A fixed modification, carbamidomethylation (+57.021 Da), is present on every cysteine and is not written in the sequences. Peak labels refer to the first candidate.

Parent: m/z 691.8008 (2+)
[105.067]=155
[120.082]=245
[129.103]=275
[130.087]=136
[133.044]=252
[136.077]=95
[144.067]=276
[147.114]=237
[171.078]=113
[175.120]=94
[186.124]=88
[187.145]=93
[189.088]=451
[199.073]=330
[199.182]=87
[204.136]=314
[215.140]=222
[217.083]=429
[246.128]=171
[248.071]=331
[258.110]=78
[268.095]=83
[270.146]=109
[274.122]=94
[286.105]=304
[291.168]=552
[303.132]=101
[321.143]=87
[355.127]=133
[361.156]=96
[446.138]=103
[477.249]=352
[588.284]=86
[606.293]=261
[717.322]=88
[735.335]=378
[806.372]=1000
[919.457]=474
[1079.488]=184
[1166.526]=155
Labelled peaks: [(129.103, "y1-H2O"), (130.087, "y1-NH3"), (133.044, "imm C(cam)"), (147.114, "y1"), (186.124, "y2-H2O"), (189.088, "a2"), (199.073, "b2-H2O"), (204.136, "y2"), (217.083, "b2"), (246.128, "int. CL-CO"), (248.071, "int. SC"), (274.122, "int. CL"), (286.105, "b3-H2O"), (291.168, "y3"), (361.156, "int. SCL"), (446.138, "b4-H2O"), (477.249, "y4"), (588.284, "y5-H2O"), (606.293, "y5"), (717.322, "y6-H2O"), (735.335, "y6"), (806.372, "y7"), (919.457, "y8"), (1079.488, "y9"), (1166.526, "y10")]
Best candidate: DTSCLAEQ(+0.98)WSGK, secure
Molecular formula: C57H87N15O23S; Share of listed intensity explained: 78%; Backbone bonds with an ion: 10 of 11; Source protein: Protein canopy homolog 3 (CNPY3, Q9BT09); Position in protein: 203-214; Organism: Homo sapiens; Measured neutral mass: 1381.587 Da

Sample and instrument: Organism of origin: Homo sapiens. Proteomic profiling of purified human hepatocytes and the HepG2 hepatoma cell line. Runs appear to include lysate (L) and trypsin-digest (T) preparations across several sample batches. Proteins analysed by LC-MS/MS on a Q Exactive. Experimental condition: method: Q Exactive, LC-MS/MS. enzyme=trypsin. Fragmentation was done with HCD.